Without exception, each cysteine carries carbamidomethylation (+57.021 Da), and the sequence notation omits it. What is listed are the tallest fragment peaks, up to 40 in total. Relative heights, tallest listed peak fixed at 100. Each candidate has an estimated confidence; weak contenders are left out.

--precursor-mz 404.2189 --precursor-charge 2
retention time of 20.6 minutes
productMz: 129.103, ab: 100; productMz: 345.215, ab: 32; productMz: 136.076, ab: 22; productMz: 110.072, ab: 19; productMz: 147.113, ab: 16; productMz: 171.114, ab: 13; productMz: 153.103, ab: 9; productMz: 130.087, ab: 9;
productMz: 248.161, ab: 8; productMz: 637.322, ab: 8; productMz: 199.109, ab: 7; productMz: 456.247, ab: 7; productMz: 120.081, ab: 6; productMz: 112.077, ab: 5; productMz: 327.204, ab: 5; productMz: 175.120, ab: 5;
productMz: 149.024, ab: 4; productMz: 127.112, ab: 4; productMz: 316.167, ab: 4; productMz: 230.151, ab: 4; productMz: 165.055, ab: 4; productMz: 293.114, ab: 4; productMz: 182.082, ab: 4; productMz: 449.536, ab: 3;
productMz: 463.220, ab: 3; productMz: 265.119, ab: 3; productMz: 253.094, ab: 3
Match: unknown
Observed mass: 806.423 Da

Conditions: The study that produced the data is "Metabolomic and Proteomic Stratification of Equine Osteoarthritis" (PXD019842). Sampled organism(s): Equus caballus. Sample conditions: material: synovial fluid; extract: ProteoMiner depleted. Peptides were generated by digestion with trypsin. Which instrument? Q Exactive.